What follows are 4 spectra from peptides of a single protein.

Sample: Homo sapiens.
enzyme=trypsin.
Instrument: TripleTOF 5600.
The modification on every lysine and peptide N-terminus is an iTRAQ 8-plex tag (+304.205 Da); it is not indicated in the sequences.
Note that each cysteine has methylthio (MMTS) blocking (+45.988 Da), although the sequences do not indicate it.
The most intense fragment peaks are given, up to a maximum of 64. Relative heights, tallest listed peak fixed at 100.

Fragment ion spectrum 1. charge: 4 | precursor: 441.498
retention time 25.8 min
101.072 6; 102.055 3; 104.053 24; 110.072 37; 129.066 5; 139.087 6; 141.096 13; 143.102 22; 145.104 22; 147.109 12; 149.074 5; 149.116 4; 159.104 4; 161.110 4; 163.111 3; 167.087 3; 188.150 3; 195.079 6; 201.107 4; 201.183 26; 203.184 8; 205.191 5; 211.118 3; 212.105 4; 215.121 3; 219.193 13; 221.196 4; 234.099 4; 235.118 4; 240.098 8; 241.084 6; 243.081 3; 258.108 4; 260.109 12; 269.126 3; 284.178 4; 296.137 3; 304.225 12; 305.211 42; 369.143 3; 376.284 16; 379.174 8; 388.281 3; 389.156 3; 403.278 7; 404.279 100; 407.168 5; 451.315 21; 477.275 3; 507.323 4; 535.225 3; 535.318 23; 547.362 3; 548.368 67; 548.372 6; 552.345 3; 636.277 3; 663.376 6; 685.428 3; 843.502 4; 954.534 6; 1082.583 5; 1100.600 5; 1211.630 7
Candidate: VMQEQGTHPK
Match probability: 0.99
Identified fragments:
101.072 6 = Imm-Q; 102.055 3 = Imm-E; 104.053 24 = Imm-M; 110.072 37 = Imm-H; 129.066 5 = n/a; 139.087 6 = n/a; 141.096 13 = n/a; 143.102 22 = n/a; 145.104 22 = n/a; 147.109 12 = n/a; 149.074 5 = n/a; 149.116 4 = n/a; 159.104 4 = n/a; 161.110 4 = n/a; 163.111 3 = n/a; 167.087 3 = n/a; 188.150 3 = n/a; 195.079 6 = n/a; 201.107 4 = n/a; 201.183 26 = n/a; 203.184 8 = n/a; 205.191 5 = n/a; 211.118 3 = n/a; 212.105 4 = n/a; 215.121 3 = n/a; 219.193 13 = n/a; 221.196 4 = n/a; 234.099 4 = n/a; 235.118 4 = internal HP; 240.098 8 = internal QE-H2O; 241.084 6 = n/a; 243.081 3 = n/a; 258.108 4 = internal QE; 260.109 12 = n/a; 269.126 3 = n/a; 284.178 4 = n/a; 296.137 3 = internal GTH; 304.225 12 = n/a; 305.211 42 = whole tag; 369.143 3 = n/a; 376.284 16 = a1; 379.174 8 = n/a; 388.281 3 = n/a; 389.156 3 = n/a; 403.278 7 = n/a; 404.279 100 = b1; 407.168 5 = n/a; 451.315 21 = y1; 477.275 3 = y6-H2O++; 507.323 4 = a2; 535.225 3 = n/a; 535.318 23 = b2; 547.362 3 = n/a; 548.368 67 = n/a; 548.372 6 = y2; 552.345 3 = n/a; 636.277 3 = n/a; 663.376 6 = b3; 685.428 3 = y3; 843.502 4 = y5; 954.534 6 = y6-NH3; 1082.583 5 = y7-H2O; 1100.600 5 = y7; 1211.630 7 = y8-NH3

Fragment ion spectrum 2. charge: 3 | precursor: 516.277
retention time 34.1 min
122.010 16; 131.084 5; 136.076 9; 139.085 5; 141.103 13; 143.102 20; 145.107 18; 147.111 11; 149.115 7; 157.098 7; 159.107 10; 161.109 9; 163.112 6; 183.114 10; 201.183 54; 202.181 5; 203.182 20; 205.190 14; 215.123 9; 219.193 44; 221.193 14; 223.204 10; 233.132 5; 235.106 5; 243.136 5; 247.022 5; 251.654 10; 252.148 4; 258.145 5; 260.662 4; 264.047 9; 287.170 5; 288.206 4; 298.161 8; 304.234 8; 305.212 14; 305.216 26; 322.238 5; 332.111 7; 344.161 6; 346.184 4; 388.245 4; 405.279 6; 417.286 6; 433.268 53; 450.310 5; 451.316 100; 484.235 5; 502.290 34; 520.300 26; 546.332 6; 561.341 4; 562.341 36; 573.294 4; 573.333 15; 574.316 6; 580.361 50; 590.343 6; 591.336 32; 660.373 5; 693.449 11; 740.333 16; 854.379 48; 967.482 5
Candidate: QSACNLEK
Match probability: 0.99
Identified fragments:
122.010 16 = n/a; 131.084 5 = n/a; 136.076 9 = n/a; 139.085 5 = n/a; 141.103 13 = n/a; 143.102 20 = n/a; 145.107 18 = n/a; 147.111 11 = n/a; 149.115 7 = n/a; 157.098 7 = n/a; 159.107 10 = n/a; 161.109 9 = n/a; 163.112 6 = n/a; 183.114 10 = n/a; 201.183 54 = n/a; 202.181 5 = n/a; 203.182 20 = n/a; 205.190 14 = n/a; 215.123 9 = n/a; 219.193 44 = n/a; 221.193 14 = n/a; 223.204 10 = n/a; 233.132 5 = n/a; 235.106 5 = n/a; 243.136 5 = n/a; 247.022 5 = n/a; 251.654 10 = n/a; 252.148 4 = n/a; 258.145 5 = n/a; 260.662 4 = n/a; 264.047 9 = internal CN; 287.170 5 = n/a; 288.206 4 = n/a; 298.161 8 = n/a; 304.234 8 = n/a; 305.212 14 = whole tag; 305.216 26 = n/a; 322.238 5 = n/a; 332.111 7 = n/a; 344.161 6 = n/a; 346.184 4 = n/a; 388.245 4 = n/a; 405.279 6 = a1; 417.286 6 = n/a; 433.268 53 = b1; 450.310 5 = n/a; 451.316 100 = y1; 484.235 5 = n/a; 502.290 34 = b2-H2O; 520.300 26 = b2; 546.332 6 = n/a; 561.341 4 = n/a; 562.341 36 = y2-H2O; 573.294 4 = n/a; 573.333 15 = b3-H2O; 574.316 6 = b3-NH3; 580.361 50 = y2; 590.343 6 = n/a; 591.336 32 = b3; 660.373 5 = n/a; 693.449 11 = y3; 740.333 16 = b4; 854.379 48 = b5; 967.482 5 = n/a

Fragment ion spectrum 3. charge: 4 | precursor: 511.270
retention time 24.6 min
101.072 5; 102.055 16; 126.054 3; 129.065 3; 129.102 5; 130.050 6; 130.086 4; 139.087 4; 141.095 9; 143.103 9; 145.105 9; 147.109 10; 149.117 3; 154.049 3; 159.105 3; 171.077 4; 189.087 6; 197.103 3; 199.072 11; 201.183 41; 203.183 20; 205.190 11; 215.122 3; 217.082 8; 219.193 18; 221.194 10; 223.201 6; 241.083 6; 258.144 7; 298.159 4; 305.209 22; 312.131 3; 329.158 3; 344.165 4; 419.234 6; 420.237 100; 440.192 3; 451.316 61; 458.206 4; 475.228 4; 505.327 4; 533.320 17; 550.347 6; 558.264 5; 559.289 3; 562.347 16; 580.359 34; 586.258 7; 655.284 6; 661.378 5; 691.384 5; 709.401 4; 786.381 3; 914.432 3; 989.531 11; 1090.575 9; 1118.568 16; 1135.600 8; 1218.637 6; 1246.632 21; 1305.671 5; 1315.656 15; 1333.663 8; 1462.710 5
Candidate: DLQGRDEQSEEK
Match probability: 0.99
Identified fragments:
101.072 5 = Imm-Q; 102.055 16 = Imm-E; 126.054 3 = n/a; 129.065 3 = n/a; 129.102 5 = n/a; 130.050 6 = n/a; 130.086 4 = n/a; 139.087 4 = n/a; 141.095 9 = n/a; 143.103 9 = n/a; 145.105 9 = n/a; 147.109 10 = n/a; 149.117 3 = n/a; 154.049 3 = n/a; 159.105 3 = n/a; 171.077 4 = n/a; 189.087 6 = internal SE-CO; 197.103 3 = n/a; 199.072 11 = internal SE-H2O; 201.183 41 = n/a; 203.183 20 = n/a; 205.190 11 = n/a; 215.122 3 = n/a; 217.082 8 = internal SE; 219.193 18 = n/a; 221.194 10 = n/a; 223.201 6 = n/a; 241.083 6 = n/a; 258.144 7 = n/a; 298.159 4 = n/a; 305.209 22 = whole tag; 312.131 3 = n/a; 329.158 3 = internal GRD; 344.165 4 = n/a; 419.234 6 = n/a; 420.237 100 = b1; 440.192 3 = n/a; 451.316 61 = y1; 458.206 4 = n/a; 475.228 4 = n/a; 505.327 4 = a2; 533.320 17 = b2; 550.347 6 = n/a; 558.264 5 = n/a; 559.289 3 = n/a; 562.347 16 = y2-H2O; 580.359 34 = y2; 586.258 7 = n/a; 655.284 6 = n/a; 661.378 5 = b3; 691.384 5 = y3-H2O; 709.401 4 = y3; 786.381 3 = n/a; 914.432 3 = n/a; 989.531 11 = b6; 1090.575 9 = a7; 1118.568 16 = b7; 1135.600 8 = n/a; 1218.637 6 = a8; 1246.632 21 = b8; 1305.671 5 = a9; 1315.656 15 = b9-H2O; 1333.663 8 = b9; 1462.710 5 = b10

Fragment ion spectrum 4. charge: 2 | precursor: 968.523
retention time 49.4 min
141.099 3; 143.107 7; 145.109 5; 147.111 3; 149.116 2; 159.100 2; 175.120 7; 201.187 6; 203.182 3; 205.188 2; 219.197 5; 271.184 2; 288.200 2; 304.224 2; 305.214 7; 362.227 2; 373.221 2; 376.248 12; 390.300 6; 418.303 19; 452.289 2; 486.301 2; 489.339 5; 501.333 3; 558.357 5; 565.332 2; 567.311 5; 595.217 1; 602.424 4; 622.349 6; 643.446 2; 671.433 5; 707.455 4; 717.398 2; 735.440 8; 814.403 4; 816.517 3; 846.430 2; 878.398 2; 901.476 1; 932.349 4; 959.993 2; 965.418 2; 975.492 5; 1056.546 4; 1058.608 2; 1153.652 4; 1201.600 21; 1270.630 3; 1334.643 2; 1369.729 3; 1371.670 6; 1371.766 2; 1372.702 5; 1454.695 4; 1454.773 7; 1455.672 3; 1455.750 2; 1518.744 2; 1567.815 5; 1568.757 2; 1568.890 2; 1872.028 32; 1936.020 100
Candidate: IM[Oxidation]GIPEEEQMGLLR
Match probability: 0.90
Identified fragments:
141.099 3 = n/a; 143.107 7 = n/a; 145.109 5 = n/a; 147.111 3 = n/a; 149.116 2 = n/a; 159.100 2 = n/a; 175.120 7 = y1; 201.187 6 = n/a; 203.182 3 = n/a; 205.188 2 = n/a; 219.197 5 = n/a; 271.184 2 = n/a; 288.200 2 = y2; 304.224 2 = n/a; 305.214 7 = whole tag; 362.227 2 = n/a; 373.221 2 = n/a; 376.248 12 = n/a; 390.300 6 = a1; 418.303 19 = b1; 452.289 2 = n/a; 486.301 2 = n/a; 489.339 5 = n/a; 501.333 3 = b2-CH4SO; 558.357 5 = b3-CH4SO; 565.332 2 = b2; 567.311 5 = n/a; 595.217 1 = n/a; 602.424 4 = n/a; 622.349 6 = b3; 643.446 2 = n/a; 671.433 5 = n/a; 707.455 4 = n/a; 717.398 2 = y6; 735.440 8 = b4; 814.403 4 = n/a; 816.517 3 = n/a; 846.430 2 = n/a; 878.398 2 = n/a; 901.476 1 = n/a; 932.349 4 = n/a; 959.993 2 = precursor-NH3++; 965.418 2 = n/a; 975.492 5 = y8; 1056.546 4 = n/a; 1058.608 2 = n/a; 1153.652 4 = n/a; 1201.600 21 = y10; 1270.630 3 = n/a; 1334.643 2 = n/a; 1369.729 3 = n/a; 1371.670 6 = y12; 1371.766 2 = n/a; 1372.702 5 = n/a; 1454.695 4 = n/a; 1454.773 7 = n/a; 1455.672 3 = n/a; 1455.750 2 = n/a; 1518.744 2 = y13; 1567.815 5 = n/a; 1568.757 2 = n/a; 1568.890 2 = n/a; 1872.028 32 = n/a; 1936.020 100 = precursor

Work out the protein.
Myosin-9 (MYH9, P35579).